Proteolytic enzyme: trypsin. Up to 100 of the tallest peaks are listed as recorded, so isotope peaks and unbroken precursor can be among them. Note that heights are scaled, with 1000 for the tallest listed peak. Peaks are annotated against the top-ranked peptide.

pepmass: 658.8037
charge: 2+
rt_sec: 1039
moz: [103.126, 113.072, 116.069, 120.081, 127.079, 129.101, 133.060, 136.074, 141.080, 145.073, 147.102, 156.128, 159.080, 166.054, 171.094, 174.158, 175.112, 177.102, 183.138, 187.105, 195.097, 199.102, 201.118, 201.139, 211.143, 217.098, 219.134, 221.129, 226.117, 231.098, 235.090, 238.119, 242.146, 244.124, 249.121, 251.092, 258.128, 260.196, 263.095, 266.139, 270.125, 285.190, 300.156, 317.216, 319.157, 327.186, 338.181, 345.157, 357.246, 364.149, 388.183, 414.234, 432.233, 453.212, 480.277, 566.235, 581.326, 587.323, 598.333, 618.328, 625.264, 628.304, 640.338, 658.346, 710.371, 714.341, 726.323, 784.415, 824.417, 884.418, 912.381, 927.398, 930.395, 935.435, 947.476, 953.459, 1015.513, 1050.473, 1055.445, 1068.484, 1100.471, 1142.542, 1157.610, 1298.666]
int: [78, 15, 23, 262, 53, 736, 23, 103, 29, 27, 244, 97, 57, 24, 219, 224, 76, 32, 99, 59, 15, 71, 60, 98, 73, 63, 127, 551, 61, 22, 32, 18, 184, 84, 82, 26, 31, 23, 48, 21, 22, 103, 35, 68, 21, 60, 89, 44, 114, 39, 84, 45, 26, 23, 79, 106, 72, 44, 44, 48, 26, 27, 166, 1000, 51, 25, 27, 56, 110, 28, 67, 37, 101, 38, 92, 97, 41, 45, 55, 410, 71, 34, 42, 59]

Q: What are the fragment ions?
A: 260.196 y2, 317.216 y3, 480.277 y4, 581.326 y5, 710.371 y6, 824.417 y7, 953.459 y8, 1068.484 y9, 249.121 b2, 364.149 b3, 129.101 y1-H2O, 935.435 y8-H2O, 1050.473 y9-H2O, 221.129 a2, 120.081 F immonium, 136.074 Y immonium

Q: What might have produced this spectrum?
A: TFDENETYGIK
How sure: confident
Competing matches: none in contention